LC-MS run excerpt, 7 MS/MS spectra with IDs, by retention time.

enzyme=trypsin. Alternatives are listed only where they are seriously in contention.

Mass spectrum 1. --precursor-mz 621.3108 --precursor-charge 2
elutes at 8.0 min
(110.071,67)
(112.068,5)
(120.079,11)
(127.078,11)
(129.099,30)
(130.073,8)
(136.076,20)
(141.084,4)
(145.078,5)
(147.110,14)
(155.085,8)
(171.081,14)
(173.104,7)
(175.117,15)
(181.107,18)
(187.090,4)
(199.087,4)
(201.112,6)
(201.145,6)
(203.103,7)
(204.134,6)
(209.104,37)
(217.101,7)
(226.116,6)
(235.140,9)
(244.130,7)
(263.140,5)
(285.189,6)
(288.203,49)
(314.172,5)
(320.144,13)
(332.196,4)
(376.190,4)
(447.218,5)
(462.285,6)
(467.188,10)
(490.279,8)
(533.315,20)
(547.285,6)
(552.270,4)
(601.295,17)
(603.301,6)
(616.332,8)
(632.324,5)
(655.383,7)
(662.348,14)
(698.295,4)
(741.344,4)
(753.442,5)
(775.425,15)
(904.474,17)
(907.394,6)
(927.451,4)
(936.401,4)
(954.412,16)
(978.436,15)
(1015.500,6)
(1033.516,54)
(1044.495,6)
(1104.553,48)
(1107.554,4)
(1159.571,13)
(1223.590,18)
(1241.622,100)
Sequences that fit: {"HAEEISTADLR": "secure, 99%"}
Fragment annotation:
(110.071,67) "immonium H"
(112.068,5) "?"
(120.079,11) "?"
(127.078,11) "?"
(129.099,30) "?"
(130.073,8) "?"
(136.076,20) "?"
(141.084,4) "?"
(145.078,5) "?"
(147.110,14) "?"
(155.085,8) "?"
(171.081,14) "?"
(173.104,7) "?"
(175.117,15) "y1"
(181.107,18) "a2"
(187.090,4) "?"
(199.087,4) "?"
(201.112,6) "?"
(201.145,6) "?"
(203.103,7) "?"
(204.134,6) "?"
(209.104,37) "b2"
(217.101,7) "?"
(226.116,6) "?"
(235.140,9) "?"
(244.130,7) "?"
(263.140,5) "?"
(285.189,6) "?"
(288.203,49) "y2"
(314.172,5) "?"
(320.144,13) "?"
(332.196,4) "?"
(376.190,4) "?"
(447.218,5) "?"
(462.285,6) "?"
(467.188,10) "b4"
(490.279,8) "?"
(533.315,20) "?"
(547.285,6) "?"
(552.270,4) "?"
(601.295,17) "?"
(603.301,6) "?"
(616.332,8) "?"
(632.324,5) "?"
(655.383,7) "?"
(662.348,14) "y6"
(698.295,4) "?"
(741.344,4) "?"
(753.442,5) "?"
(775.425,15) "y7"
(904.474,17) "y8"
(907.394,6) "?"
(927.451,4) "?"
(936.401,4) "b9-18"
(954.412,16) "b9"
(978.436,15) "?"
(1015.500,6) "y9-18"
(1033.516,54) "y9"
(1044.495,6) "?"
(1104.553,48) "y10"
(1107.554,4) "?"
(1159.571,13) "?"
(1223.590,18) "?"
(1241.622,100) "?"

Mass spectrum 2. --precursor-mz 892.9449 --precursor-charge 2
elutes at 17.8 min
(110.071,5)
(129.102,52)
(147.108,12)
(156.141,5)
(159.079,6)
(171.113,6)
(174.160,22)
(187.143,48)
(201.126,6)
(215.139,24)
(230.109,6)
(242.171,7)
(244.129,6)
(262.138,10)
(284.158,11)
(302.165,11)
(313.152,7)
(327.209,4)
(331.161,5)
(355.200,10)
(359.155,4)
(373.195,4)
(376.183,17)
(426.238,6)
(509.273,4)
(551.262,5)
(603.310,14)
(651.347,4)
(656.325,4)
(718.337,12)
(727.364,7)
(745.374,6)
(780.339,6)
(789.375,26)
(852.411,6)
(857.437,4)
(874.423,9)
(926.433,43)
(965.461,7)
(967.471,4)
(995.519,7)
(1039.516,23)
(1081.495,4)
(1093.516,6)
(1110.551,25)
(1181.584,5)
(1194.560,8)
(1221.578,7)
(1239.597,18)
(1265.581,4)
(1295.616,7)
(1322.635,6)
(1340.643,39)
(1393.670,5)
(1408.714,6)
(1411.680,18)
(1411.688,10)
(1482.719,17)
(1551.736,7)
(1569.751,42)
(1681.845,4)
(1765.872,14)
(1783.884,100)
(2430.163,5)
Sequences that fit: {"TLSAATEALHADNINDK selected as M+1": "secure, 99%"}
Fragment annotation:
(110.071,5) "immonium H"
(129.102,52) "y1-18"
(147.108,12) "?"
(156.141,5) "?"
(159.079,6) "?"
(171.113,6) "?"
(174.160,22) "?"
(187.143,48) "a2"
(201.126,6) "?"
(215.139,24) "b2"
(230.109,6) "?"
(242.171,7) "?"
(244.129,6) "y2-18"
(262.138,10) "y2"
(284.158,11) "b3-18"
(302.165,11) "?"
(313.152,7) "?"
(327.209,4) "?"
(331.161,5) "internal-SAAT"
(355.200,10) "b4-18"
(359.155,4) "y3-17"
(373.195,4) "?"
(376.183,17) "y3"
(426.238,6) "b5-18"
(509.273,4) "?"
(551.262,5) "?"
(603.310,14) "y5"
(651.347,4) "?"
(656.325,4) "b7-18"
(718.337,12) "y6"
(727.364,7) "b8-18"
(745.374,6) "b8"
(780.339,6) "?"
(789.375,26) "y7"
(852.411,6) "?"
(857.437,4) "?"
(874.423,9) "?"
(926.433,43) "y8"
(965.461,7) "?"
(967.471,4) "?"
(995.519,7) "b10"
(1039.516,23) "y9"
(1081.495,4) "?"
(1093.516,6) "?"
(1110.551,25) "y10"
(1181.584,5) "b12"
(1194.560,8) "?"
(1221.578,7) "y11-18"
(1239.597,18) "y11"
(1265.581,4) "?"
(1295.616,7) "b13"
(1322.635,6) "y12-18"
(1340.643,39) "y12"
(1393.670,5) "y13-18"
(1408.714,6) "b14"
(1411.680,18) "y13"
(1411.688,10) "?"
(1482.719,17) "y14"
(1551.736,7) "y15-18"
(1569.751,42) "y15"
(1681.845,4) "?"
(1765.872,14) "?"
(1783.884,100) "precursor"
(2430.163,5) "?"

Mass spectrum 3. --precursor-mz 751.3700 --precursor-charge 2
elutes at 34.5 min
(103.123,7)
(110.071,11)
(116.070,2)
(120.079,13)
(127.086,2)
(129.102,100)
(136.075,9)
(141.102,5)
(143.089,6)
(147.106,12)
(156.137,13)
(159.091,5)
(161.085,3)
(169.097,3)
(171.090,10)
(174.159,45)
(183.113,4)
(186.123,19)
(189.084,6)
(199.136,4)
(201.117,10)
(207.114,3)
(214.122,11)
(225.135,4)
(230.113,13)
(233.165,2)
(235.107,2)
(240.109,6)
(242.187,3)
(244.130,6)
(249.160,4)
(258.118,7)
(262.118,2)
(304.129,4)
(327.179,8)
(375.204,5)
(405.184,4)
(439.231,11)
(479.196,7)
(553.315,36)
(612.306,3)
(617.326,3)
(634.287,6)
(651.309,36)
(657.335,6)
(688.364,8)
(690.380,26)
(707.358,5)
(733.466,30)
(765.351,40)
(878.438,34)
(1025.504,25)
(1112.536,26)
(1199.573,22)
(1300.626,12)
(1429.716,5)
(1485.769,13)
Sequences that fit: {"LSTSSFINPDYTR selected as M+1": "secure, 99%"}
Fragment annotation:
(103.123,7) "?"
(110.071,11) "?"
(116.070,2) "?"
(120.079,13) "immonium F"
(127.086,2) "?"
(129.102,100) "?"
(136.075,9) "immonium Y"
(141.102,5) "?"
(143.089,6) "?"
(147.106,12) "?"
(156.137,13) "?"
(159.091,5) "?"
(161.085,3) "?"
(169.097,3) "?"
(171.090,10) "?"
(174.159,45) "?"
(183.113,4) "b2-18"
(186.123,19) "?"
(189.084,6) "?"
(199.136,4) "?"
(201.117,10) "?"
(207.114,3) "?"
(214.122,11) "?"
(225.135,4) "?"
(230.113,13) "?"
(233.165,2) "?"
(235.107,2) "?"
(240.109,6) "?"
(242.187,3) "?"
(244.130,6) "?"
(249.160,4) "?"
(258.118,7) "?"
(262.118,2) "?"
(304.129,4) "?"
(327.179,8) "?"
(375.204,5) "internal-FIN"
(405.184,4) "?"
(439.231,11) "y3"
(479.196,7) "?"
(553.315,36) "?"
(612.306,3) "?"
(617.326,3) "?"
(634.287,6) "y5-17"
(651.309,36) "y5"
(657.335,6) "?"
(688.364,8) "?"
(690.380,26) "?"
(707.358,5) "?"
(733.466,30) "?"
(765.351,40) "y6"
(878.438,34) "y7"
(1025.504,25) "y8"
(1112.536,26) "y9"
(1199.573,22) "y10"
(1300.626,12) "y11"
(1429.716,5) "?"
(1485.769,13) "?"

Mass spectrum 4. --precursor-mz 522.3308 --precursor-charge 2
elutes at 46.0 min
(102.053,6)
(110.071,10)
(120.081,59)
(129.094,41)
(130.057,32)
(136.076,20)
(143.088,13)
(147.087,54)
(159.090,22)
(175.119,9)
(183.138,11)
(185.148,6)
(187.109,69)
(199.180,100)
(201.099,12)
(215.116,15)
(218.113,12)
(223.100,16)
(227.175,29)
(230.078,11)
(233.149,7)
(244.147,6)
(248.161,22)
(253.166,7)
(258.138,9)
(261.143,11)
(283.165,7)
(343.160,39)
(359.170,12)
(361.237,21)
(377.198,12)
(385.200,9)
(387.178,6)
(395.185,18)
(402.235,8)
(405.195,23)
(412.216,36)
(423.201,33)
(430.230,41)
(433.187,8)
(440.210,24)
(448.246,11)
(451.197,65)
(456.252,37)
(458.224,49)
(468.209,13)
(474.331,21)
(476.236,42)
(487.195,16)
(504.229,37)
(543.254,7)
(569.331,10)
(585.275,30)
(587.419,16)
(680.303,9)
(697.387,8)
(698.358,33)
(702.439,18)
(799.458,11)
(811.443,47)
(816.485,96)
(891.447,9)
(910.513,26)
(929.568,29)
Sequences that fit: {"LLNDILLTK selected as M+1": "secure, 99%"}
Fragment annotation:
(102.053,6) "?"
(110.071,10) "?"
(120.081,59) "?"
(129.094,41) "?"
(130.057,32) "?"
(136.076,20) "?"
(143.088,13) "?"
(147.087,54) "?"
(159.090,22) "?"
(175.119,9) "?"
(183.138,11) "?"
(185.148,6) "?"
(187.109,69) "?"
(199.180,100) "a2"
(201.099,12) "?"
(215.116,15) "?"
(218.113,12) "?"
(223.100,16) "?"
(227.175,29) "b2"
(230.078,11) "?"
(233.149,7) "?"
(244.147,6) "?"
(248.161,22) "y2"
(253.166,7) "?"
(258.138,9) "?"
(261.143,11) "?"
(283.165,7) "?"
(343.160,39) "internal-LND"
(359.170,12) "?"
(361.237,21) "?"
(377.198,12) "?"
(385.200,9) "?"
(387.178,6) "?"
(395.185,18) "?"
(402.235,8) "?"
(405.195,23) "?"
(412.216,36) "?"
(423.201,33) "?"
(430.230,41) "?"
(433.187,8) "?"
(440.210,24) "?"
(448.246,11) "?"
(451.197,65) "?"
(456.252,37) "b4"
(458.224,49) "?"
(468.209,13) "?"
(474.331,21) "y4"
(476.236,42) "?"
(487.195,16) "?"
(504.229,37) "?"
(543.254,7) "?"
(569.331,10) "b5"
(585.275,30) "?"
(587.419,16) "y5"
(680.303,9) "?"
(697.387,8) "?"
(698.358,33) "?"
(702.439,18) "y6"
(799.458,11) "y7-17"
(811.443,47) "?"
(816.485,96) "y7"
(891.447,9) "?"
(910.513,26) "?"
(929.568,29) "y8"

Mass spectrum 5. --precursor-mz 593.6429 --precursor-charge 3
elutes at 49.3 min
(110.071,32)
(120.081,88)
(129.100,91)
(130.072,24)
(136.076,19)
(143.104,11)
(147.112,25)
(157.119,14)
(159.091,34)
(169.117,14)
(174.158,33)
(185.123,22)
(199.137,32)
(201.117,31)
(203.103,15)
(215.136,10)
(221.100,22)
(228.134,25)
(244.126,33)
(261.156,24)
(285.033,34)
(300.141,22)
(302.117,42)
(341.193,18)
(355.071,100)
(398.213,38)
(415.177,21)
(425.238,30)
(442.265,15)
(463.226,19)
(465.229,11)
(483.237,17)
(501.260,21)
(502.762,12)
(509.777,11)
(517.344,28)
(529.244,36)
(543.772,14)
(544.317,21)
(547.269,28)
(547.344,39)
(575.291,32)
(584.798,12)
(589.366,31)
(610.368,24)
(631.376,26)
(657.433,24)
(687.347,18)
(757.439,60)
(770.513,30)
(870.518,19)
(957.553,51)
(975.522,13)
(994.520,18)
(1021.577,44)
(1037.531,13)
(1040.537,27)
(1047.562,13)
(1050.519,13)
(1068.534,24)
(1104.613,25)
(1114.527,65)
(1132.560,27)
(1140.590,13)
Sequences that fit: {"LNEDTTFSIFVLHNK selected as M+1": "secure, 99%"}
Fragment annotation:
(110.071,32) "immonium H"
(120.081,88) "immonium F"
(129.100,91) "y1-18"
(130.072,24) "?"
(136.076,19) "?"
(143.104,11) "?"
(147.112,25) "y1"
(157.119,14) "?"
(159.091,34) "?"
(169.117,14) "?"
(174.158,33) "?"
(185.123,22) "?"
(199.137,32) "?"
(201.117,31) "?"
(203.103,15) "?"
(215.136,10) "?"
(221.100,22) "?"
(228.134,25) "b2"
(244.126,33) "y2-17"
(261.156,24) "y2"
(285.033,34) "?"
(300.141,22) "?"
(302.117,42) "?"
(341.193,18) "?"
(355.071,100) "?"
(398.213,38) "y3"
(415.177,21) "?"
(425.238,30) "?"
(442.265,15) "?"
(463.226,19) "?"
(465.229,11) "?"
(483.237,17) "?"
(501.260,21) "?"
(502.762,12) "?"
(509.777,11) "?"
(517.344,28) "?"
(529.244,36) "?"
(543.772,14) "?"
(544.317,21) "?"
(547.269,28) "?"
(547.344,39) "?"
(575.291,32) "?"
(584.798,12) "?"
(589.366,31) "?"
(610.368,24) "y5"
(631.376,26) "?"
(657.433,24) "?"
(687.347,18) "?"
(757.439,60) "y6"
(770.513,30) "?"
(870.518,19) "y7"
(957.553,51) "y8"
(975.522,13) "?"
(994.520,18) "?"
(1021.577,44) "?"
(1037.531,13) "?"
(1040.537,27) "?"
(1047.562,13) "?"
(1050.519,13) "?"
(1068.534,24) "?"
(1104.613,25) "y9"
(1114.527,65) "?"
(1132.560,27) "?"
(1140.590,13) "?"

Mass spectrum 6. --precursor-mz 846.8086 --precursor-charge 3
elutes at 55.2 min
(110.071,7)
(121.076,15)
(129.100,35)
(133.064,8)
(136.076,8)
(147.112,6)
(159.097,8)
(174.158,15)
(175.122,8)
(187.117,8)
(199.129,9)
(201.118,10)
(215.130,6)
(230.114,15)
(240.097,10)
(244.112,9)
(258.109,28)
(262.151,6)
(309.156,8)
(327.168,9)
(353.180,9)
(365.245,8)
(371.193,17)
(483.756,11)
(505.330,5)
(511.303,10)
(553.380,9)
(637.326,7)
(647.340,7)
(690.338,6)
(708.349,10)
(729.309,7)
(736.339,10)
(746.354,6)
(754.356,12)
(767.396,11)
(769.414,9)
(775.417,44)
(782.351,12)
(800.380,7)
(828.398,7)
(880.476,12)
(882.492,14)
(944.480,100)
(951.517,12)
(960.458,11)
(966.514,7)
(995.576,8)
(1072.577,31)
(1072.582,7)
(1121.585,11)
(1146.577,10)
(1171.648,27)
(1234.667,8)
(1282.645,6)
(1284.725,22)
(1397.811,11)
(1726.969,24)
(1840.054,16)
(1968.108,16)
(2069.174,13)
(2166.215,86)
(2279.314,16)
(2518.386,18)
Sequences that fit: {"QELPTQLSLEIIVKPAEGVQSTR selected as M+2": "secure, 99%"}
Fragment annotation:
(110.071,7) "?"
(121.076,15) "?"
(129.100,35) "?"
(133.064,8) "?"
(136.076,8) "?"
(147.112,6) "?"
(159.097,8) "?"
(174.158,15) "?"
(175.122,8) "y1"
(187.117,8) "?"
(199.129,9) "?"
(201.118,10) "?"
(215.130,6) "?"
(230.114,15) "a2"
(240.097,10) "b2-18"
(244.112,9) "?"
(258.109,28) "b2"
(262.151,6) "?"
(309.156,8) "internal-PTQ-18"
(327.168,9) "internal-PTQ"
(353.180,9) "b3-18"
(365.245,8) "?"
(371.193,17) "b3"
(483.756,11) "?"
(505.330,5) "?"
(511.303,10) "?"
(553.380,9) "?"
(637.326,7) "?"
(647.340,7) "?"
(690.338,6) "?"
(708.349,10) "?"
(729.309,7) "?"
(736.339,10) "?"
(746.354,6) "?"
(754.356,12) "?"
(767.396,11) "?"
(769.414,9) "?"
(775.417,44) "?"
(782.351,12) "?"
(800.380,7) "?"
(828.398,7) "?"
(880.476,12) "?"
(882.492,14) "?"
(944.480,100) "y9"
(951.517,12) "?"
(960.458,11) "?"
(966.514,7) "?"
(995.576,8) "?"
(1072.577,31) "y10"
(1072.582,7) "?"
(1121.585,11) "b10-18"
(1146.577,10) "?"
(1171.648,27) "y11"
(1234.667,8) "b11-18"
(1282.645,6) "?"
(1284.725,22) "y12"
(1397.811,11) "y13"
(1726.969,24) "y16"
(1840.054,16) "y17"
(1968.108,16) "y18"
(2069.174,13) "y19"
(2166.215,86) "y20"
(2279.314,16) "y21"
(2518.386,18) "?"

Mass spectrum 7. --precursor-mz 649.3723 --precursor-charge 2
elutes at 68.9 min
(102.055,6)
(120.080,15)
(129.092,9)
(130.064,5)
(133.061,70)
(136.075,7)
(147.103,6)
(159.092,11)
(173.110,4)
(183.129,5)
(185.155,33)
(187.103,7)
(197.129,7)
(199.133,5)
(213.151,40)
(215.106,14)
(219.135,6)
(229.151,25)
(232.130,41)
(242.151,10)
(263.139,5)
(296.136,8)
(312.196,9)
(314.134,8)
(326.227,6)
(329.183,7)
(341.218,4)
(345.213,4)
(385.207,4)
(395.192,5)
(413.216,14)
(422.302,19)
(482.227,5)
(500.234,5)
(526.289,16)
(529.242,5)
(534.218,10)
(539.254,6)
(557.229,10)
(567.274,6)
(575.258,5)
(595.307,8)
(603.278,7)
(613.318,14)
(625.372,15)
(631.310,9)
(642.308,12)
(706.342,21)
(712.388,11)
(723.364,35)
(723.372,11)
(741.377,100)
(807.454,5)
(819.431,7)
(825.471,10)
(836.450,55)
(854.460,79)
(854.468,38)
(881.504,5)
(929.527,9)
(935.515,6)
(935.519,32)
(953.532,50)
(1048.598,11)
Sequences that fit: {"QLSPDTVLVLVN": "secure, 99%"}
Fragment annotation:
(102.055,6) "?"
(120.080,15) "?"
(129.092,9) "?"
(130.064,5) "?"
(133.061,70) "y1"
(136.075,7) "?"
(147.103,6) "?"
(159.092,11) "?"
(173.110,4) "?"
(183.129,5) "?"
(185.155,33) "?"
(187.103,7) "?"
(197.129,7) "?"
(199.133,5) "?"
(213.151,40) "?"
(215.106,14) "y2-17"
(219.135,6) "?"
(229.151,25) "?"
(232.130,41) "y2"
(242.151,10) "b2"
(263.139,5) "?"
(296.136,8) "?"
(312.196,9) "?"
(314.134,8) "internal-PDT"
(326.227,6) "?"
(329.183,7) "b3"
(341.218,4) "?"
(345.213,4) "y3"
(385.207,4) "?"
(395.192,5) "?"
(413.216,14) "?"
(422.302,19) "?"
(482.227,5) "?"
(500.234,5) "?"
(526.289,16) "internal-PDTVL"
(529.242,5) "?"
(534.218,10) "?"
(539.254,6) "?"
(557.229,10) "?"
(567.274,6) "?"
(575.258,5) "?"
(595.307,8) "?"
(603.278,7) "?"
(613.318,14) "?"
(625.372,15) "?"
(631.310,9) "?"
(642.308,12) "b6"
(706.342,21) "?"
(712.388,11) "?"
(723.364,35) "b7-18"
(723.372,11) "?"
(741.377,100) "b7"
(807.454,5) "?"
(819.431,7) "?"
(825.471,10) "?"
(836.450,55) "b8-18"
(854.460,79) "b8"
(854.468,38) "?"
(881.504,5) "?"
(929.527,9) "?"
(935.515,6) "?"
(935.519,32) "b9-18"
(953.532,50) "b9"
(1048.598,11) "b10-18"